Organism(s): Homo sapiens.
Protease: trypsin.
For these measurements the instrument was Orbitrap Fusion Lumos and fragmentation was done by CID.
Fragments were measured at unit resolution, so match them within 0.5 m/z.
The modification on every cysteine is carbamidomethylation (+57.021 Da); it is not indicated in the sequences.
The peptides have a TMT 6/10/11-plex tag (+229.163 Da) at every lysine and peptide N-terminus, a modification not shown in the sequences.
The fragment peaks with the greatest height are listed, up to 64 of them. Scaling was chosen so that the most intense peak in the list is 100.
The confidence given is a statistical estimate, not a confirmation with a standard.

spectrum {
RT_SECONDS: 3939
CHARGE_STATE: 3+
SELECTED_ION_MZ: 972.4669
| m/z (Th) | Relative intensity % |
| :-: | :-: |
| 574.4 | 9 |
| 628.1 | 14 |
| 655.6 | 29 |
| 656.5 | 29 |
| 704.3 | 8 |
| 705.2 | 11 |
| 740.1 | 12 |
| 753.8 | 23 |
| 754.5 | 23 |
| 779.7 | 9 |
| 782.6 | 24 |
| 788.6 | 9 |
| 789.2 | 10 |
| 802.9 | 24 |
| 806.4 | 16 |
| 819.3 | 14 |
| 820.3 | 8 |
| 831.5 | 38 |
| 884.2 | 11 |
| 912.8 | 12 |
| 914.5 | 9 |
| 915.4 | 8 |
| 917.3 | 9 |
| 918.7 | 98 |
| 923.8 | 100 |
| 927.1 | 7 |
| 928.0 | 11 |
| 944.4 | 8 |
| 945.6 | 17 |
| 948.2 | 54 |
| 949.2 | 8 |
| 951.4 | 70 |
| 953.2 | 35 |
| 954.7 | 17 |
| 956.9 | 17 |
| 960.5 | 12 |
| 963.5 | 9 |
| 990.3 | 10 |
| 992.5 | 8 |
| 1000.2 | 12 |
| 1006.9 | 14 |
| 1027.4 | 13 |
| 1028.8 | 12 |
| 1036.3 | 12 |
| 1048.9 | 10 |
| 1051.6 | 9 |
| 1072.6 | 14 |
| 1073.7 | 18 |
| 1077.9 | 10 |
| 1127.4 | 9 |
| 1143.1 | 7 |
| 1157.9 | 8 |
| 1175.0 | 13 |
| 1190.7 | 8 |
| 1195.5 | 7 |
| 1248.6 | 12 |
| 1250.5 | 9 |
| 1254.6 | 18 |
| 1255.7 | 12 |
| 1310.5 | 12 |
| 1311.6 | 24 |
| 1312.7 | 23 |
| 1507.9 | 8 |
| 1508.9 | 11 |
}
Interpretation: ESQMTPSHGGS(+79.97)PVGPPQLPIM(+15.99)SSLR (confidence 95%)
PTMs: phosphorylation on S11 and oxidation on M21 | Chemical formula: C118[13C]4H201N33[15N]O42PS2 | Calculated monoisotopic mass: 2914.3921 Da | Mass error: -4.5 ppm | Backbone bonds with an ion: 10 of 24 | Source protein: Peregrin (BRPF1, P55201) | Residues: 916-940 | Residues whose order the peaks leave open: E1-Q3, M4-T5, G9-S11, P12-V13, P15-Q17, P19-R25
Explained peaks:
m/z 574.4: b3
m/z 753.8: b13-98^2+ or b12^2+
m/z 782.6: b14-98^2+
m/z 789.2: b5-17 or y15-98^2+
m/z 802.9: b13^2+
m/z 806.4: b5
m/z 819.3: y7
m/z 820.3: y7 iso1
m/z 831.5: b14^2+
m/z 914.5: y8-18 or y18-98^2+
m/z 963.5: y18^2+
m/z 990.3: b7
m/z 992.5: b17^2+
m/z 1000.2: b18-98^2+
m/z 1006.9: y19^2+
m/z 1048.9: b18^2+ or b19-98^2+
m/z 1127.4: b8
m/z 1254.6: y11
m/z 1255.7: y11 iso1
m/z 1310.5: b11-98
m/z 1311.6: y12
m/z 1312.7: y12 iso1
m/z 1507.9: y14